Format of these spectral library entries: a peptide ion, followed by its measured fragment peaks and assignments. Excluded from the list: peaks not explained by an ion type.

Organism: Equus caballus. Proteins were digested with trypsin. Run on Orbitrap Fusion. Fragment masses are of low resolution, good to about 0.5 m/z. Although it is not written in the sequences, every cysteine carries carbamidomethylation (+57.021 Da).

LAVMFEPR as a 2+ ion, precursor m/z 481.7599
185.18   47.7 [b2]
272.17   21.5 [y2]
284.24   37.1 [b3]
389.69   77.2 [y6²⁺]
401.25   26.7 [y3]
415.23   38.7 [b4]
416.42   10.0 [b4 M+1]
548.32   100.0 [y4]
549.29   18.0 [y4 M+1]
562.29   21.4 [b5]
563.45   7.1 [b5 M+1]
662.36   12.7 [y5-NH3]
679.36   99.2 [y5]
680.31   28.3 [y5 M+1]
691.39   19.8 [b6]
778.44   95.8 [y6]
779.42   30.4 [y6 M+1]
849.47   10.5 [y7]
How sure: 99%

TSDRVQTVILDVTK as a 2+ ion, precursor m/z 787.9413
248.20   13.0 [y2]
347.28   26.8 [y3]
460.30   6.3 [b4]
462.26   22.6 [y4]
542.30   8.7 [b5-NH3]
575.35   40.6 [y5]
614.95   20.0 [b11²⁺]
636.55   65.7 [y11²⁺]
664.56   24.8 [b12²⁺]
687.48   14.0 [b6]
688.46   31.4 [y6]
689.42   7.8 [y6 M+1]
714.98   23.1 [b13²⁺]
769.53   43.0 [y7-H2O]
770.47   48.1 [y7-NH3 or b7-H2O]
778.87   48.7 [precursor-H2O²⁺]
887.51   54.9 [b8]
888.45   21.8 [b8 M+1]
983.56   7.3 [b9-NH3]
1000.56   55.5 [b9]
1001.61   22.1 [b9 M+1]
1016.71   10.4 [y9]
1113.65   40.7 [b10]
1114.61   11.0 [b10 M+1]
1228.73   100.0 [b11]
1229.69   44.4 [b11 M+1]
1327.74   63.1 [b12]
1328.70   27.0 [b12 M+1]
1428.73   25.7 [b13]
1429.70   15.9 [b13 M+1]
How sure: 99%

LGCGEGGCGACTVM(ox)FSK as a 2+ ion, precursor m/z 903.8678
381.33   23.1 [y3]
499.19   12.1 [b5-H2O]
528.34   66.2 [y4]
529.32   18.3 [y4 M+1]
613.32   16.9 [b7-H2O]
627.32   21.5 [y5]
728.38   26.0 [y6]
738.93   23.5 [y14²⁺]
773.39   27.9 [b8-H2O]
791.40   20.3 [b8]
818.98   89.7 [y15²⁺]
830.21   25.4 [b9-H2O]
847.48   52.3 [y16²⁺]
888.41   76.9 [y7]
889.52   36.3 [y7 M+1]
895.04   78.5 [precursor-H2O²⁺]
919.38   20.7 [b10]
959.53   27.9 [y8]
1016.41   84.7 [y9]
1017.49   33.0 [y9 M+1]
1061.43   12.8 [b11-H2O]
1176.52   35.8 [y10]
1177.38   28.6 [y10 M+1]
1180.35   12.5 [b12]
1233.43   45.7 [y11]
1234.39   37.1 [y11 M+1]
1261.50   18.0 [b13-H2O]
1262.45   11.8 [b13-H2O M+1]
1279.43   63.9 [b13]
1280.50   17.7 [b13 M+1]
1290.57   100.0 [y12]
1291.62   49.7 [y12 M+1]
1419.56   17.2 [y13]
1476.60   25.7 [y14]
1477.55   15.3 [y14 M+1]
1573.54   27.1 [b15]
How sure: 99%